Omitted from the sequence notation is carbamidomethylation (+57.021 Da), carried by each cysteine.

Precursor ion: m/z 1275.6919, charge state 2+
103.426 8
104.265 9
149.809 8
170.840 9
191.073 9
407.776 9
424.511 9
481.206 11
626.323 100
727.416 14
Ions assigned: 626.323 [y5] | 727.416 [b7]
Peptide matches:
1. AALIMQVLQLTADQIAMLPPEQR (low)
Precursor neutral mass: 2549.369 Da

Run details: This one is from Homo sapiens. Experimental condition: strain: MCF7; material: whole cell lysate; extract: affinity pull-down on immobilised UNC0965 (biotinylated UNC0638). Digest: trypsin. MS/MS acquired on Q Exactive. Fragment peaks have been charge-reduced to 1+ wherever their charge could be determined.